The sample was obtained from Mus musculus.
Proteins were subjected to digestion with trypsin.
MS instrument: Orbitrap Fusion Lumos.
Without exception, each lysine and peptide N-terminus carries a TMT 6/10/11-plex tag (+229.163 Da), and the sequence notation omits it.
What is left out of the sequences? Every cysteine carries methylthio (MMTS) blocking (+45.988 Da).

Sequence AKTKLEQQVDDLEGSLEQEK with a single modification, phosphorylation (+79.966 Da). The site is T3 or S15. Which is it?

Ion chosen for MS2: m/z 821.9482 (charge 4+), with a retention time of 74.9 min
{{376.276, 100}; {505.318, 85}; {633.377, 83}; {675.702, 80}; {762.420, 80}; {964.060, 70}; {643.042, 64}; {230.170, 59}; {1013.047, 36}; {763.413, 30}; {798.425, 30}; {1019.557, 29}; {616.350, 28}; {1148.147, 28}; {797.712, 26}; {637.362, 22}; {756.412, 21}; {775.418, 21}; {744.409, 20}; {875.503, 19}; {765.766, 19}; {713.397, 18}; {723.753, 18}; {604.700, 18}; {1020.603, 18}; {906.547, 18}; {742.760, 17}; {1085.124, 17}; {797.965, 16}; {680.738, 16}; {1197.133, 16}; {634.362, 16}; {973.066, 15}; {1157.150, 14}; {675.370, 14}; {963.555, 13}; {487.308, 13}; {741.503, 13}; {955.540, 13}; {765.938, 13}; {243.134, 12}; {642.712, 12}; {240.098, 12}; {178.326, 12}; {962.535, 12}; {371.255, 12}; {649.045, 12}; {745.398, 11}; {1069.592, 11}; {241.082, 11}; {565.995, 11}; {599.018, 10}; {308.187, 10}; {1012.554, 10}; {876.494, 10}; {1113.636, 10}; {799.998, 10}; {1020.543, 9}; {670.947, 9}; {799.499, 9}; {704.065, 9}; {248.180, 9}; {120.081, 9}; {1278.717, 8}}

AKT[+79.9663]KLEQQVDDLEGSLEQEK, with T3 as the site. b11^3+ at 675.370, y6 at 962.535 and y7 at 1019.557 can be explained by T3 but not by S15.

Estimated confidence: 99%
What each peak is:
* 376.28 = y1
* 505.32 = y2
* 633.38 = y3
* 762.42 = y4
* 875.50 = y5
* 962.54 = y6
* 1019.56 = y7
* 1012.55 = b11^2+
* 675.37 = b11^3+
* 487.31 = y2-18
* 616.35 = y3-17
* 308.19 = y3-18^2+
* 744.41 = y4-18
* 745.40 = y4-17
* 741.50 = b3-98
* 371.26 = b3-98^2+
* 670.95 = b6-98^2+
* 1197.13 = b15-17^2+
* 230.17 = intact tag